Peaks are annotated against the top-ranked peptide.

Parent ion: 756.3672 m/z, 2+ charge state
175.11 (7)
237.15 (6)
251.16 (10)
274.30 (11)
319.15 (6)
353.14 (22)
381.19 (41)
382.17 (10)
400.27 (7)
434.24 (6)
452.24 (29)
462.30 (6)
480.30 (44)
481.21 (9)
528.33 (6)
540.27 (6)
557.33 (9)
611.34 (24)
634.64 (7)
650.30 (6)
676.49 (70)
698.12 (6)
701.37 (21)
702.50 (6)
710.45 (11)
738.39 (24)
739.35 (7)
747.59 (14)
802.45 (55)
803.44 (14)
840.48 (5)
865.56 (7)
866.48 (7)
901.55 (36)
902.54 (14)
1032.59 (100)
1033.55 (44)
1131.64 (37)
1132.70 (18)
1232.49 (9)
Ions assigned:
175.11 → y1 +R
274.30 → y2 +V
557.33 → y5 +PGE
701.37 → y7 +GS
802.45 → y8 +T
901.55 → y9 +V
1032.59 → y10 +M
1131.64 → y11 +V
381.19 → b4
480.30 → b5 +V
611.34 → b6 +M
710.45 → b7 +V
540.27 → y5-NH3
462.30 → b5-H2O
353.14 → a4
452.24 → a5
840.48 → a9
747.59 → prec-H2O 2+
382.17 → b4 M+1
481.21 → b5 M+1
702.50 → y7 M+1
803.44 → y8 M+1
902.54 → y9 M+1
1033.55 → y10 M+1
1132.70 → y11 M+1
Candidates, best first: {"AGDHVMVTGSPGEVR": "99%"}
Formula: C62H102N20O22S
Error: +0.0 ppm
Matched intensity: 76%
Bonds covered: 8 of 14
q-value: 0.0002
Observed mass: 1510.720 Da

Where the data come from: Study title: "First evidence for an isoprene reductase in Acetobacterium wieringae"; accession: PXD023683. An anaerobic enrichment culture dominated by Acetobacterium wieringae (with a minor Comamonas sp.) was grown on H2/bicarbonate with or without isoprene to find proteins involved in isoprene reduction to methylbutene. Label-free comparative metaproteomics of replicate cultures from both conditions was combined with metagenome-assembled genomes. Sample conditions: organism: enrichment culture (Acetobacterium wieringae and Comamonas sp.); material: cells; medium: H2/bicarbonate minimal medium; treatment: no isoprene; time: 10 days. Digest: trypsin. Tandem mass spectra were obtained on Orbitrap Fusion Lumos by means of HCD fragmentation. Fragment m/z values are accurate only to about 0.5.